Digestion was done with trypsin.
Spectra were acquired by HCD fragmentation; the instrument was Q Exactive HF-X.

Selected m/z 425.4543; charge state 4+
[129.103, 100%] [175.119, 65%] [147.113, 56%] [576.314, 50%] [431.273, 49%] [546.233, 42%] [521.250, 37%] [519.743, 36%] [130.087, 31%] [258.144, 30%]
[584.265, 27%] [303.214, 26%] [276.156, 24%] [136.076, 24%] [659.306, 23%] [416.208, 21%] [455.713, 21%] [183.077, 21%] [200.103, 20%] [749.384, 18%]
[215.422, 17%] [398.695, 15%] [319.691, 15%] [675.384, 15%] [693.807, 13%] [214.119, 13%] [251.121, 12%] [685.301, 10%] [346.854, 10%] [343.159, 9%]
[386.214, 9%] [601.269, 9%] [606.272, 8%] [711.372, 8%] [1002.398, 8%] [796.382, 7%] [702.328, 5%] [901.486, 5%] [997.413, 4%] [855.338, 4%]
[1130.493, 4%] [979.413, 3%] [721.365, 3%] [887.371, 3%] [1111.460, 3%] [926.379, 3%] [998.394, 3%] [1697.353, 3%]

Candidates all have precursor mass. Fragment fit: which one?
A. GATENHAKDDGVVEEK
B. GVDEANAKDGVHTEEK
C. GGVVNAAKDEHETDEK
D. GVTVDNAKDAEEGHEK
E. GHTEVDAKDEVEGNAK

C, which is GGVVNAAKDEHETDEK. Matched b and y ions per candidate: 2 for A, 2 for B, 8 for C, 3 for D and 2 for E.

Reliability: firm
Fragment matches: {"y1-H2O": 129.103, "y1": 147.113, "y1-NH3": 130.087, "y2-H2O": 258.144, "y2": 276.156, "y12^2": 693.807, "b3": 214.119, "y12-NH3^2": 685.301, "y10^2": 601.269, "y8": 1002.398, "y9": 1130.493, "y7": 887.371}